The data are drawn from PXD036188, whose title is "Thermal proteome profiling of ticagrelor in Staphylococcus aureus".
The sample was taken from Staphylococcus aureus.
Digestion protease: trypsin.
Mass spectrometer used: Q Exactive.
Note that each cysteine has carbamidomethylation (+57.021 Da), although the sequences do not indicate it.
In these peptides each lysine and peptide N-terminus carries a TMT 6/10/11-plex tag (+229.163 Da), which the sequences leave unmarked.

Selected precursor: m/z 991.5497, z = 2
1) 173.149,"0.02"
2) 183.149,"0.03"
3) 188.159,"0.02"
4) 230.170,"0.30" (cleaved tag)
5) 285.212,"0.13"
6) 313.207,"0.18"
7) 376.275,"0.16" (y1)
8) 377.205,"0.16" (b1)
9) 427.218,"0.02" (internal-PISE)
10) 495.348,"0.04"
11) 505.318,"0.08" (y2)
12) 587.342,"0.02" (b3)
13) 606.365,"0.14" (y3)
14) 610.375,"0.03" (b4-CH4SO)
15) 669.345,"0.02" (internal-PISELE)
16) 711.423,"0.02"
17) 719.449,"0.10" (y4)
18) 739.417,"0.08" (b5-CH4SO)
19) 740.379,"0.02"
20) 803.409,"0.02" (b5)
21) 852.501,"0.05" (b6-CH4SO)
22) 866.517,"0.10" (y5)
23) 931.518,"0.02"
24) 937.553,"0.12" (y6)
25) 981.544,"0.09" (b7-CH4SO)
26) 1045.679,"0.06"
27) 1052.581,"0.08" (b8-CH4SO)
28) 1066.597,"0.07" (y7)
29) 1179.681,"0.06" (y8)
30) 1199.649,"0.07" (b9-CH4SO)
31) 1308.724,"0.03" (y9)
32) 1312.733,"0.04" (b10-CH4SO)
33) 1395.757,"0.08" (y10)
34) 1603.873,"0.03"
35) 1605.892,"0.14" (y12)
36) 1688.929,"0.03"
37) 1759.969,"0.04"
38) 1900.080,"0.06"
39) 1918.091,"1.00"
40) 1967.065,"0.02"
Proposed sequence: M(ox)PISELEAFLTEK (near certain, 99%)
Explained intensity: 55%; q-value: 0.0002; Species: Staphylococcus aureus; Measured neutral mass: 1981.085 Da